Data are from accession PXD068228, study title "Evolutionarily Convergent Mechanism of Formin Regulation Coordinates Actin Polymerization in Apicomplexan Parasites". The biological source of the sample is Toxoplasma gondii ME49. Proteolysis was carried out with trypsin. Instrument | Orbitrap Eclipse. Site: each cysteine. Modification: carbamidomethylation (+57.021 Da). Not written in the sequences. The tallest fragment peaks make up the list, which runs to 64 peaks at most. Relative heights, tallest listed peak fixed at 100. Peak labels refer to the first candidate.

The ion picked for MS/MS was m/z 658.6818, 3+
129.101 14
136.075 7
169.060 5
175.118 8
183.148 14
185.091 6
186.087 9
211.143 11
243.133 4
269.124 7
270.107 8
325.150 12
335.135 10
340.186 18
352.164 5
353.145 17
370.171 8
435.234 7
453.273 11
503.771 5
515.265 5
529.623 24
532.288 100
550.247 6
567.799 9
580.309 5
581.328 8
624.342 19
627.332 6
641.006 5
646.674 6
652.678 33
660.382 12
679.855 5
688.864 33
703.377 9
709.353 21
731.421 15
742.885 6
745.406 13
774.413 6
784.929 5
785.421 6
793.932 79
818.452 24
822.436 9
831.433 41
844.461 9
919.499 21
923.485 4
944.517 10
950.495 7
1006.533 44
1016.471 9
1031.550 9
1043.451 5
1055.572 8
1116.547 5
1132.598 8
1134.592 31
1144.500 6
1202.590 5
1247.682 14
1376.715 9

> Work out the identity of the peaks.
175.118,y1
435.234,y3
532.288,y4
660.382,y5
731.421,y6
818.452,y7
919.499,y8
1006.533,y9
503.771,y9²⁺
1134.592,y10
567.799,y10²⁺
1247.682,y11
624.342,y11²⁺
1376.715,y12
688.864,y12²⁺
745.406,y13²⁺
793.932,y14²⁺
844.461,y15²⁺
923.485,y17²⁺
186.087,b2
515.265,y4-NH3
679.855,y12-H2O²⁺
784.929,y14-H2O²⁺
785.421,y14-NH3²⁺
169.060,b2-NH3
269.124,b3-H2O
270.107,b3-NH3
370.171,b4-H2O
580.309,b6-H2O
709.353,b7-H2O
822.436,b8-H2O
950.495,b9-H2O
652.678,p-H2O³⁺
183.148,int(PL-CO)
211.143,int(PL)
243.133,int(LE)
340.186,int(PLE)
453.273,int(PLEL)
581.328,int(PLELQ)
136.075,Y immonium

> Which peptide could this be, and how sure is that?
1) QGTTPLELQSTSAKPPYR | firm, 99%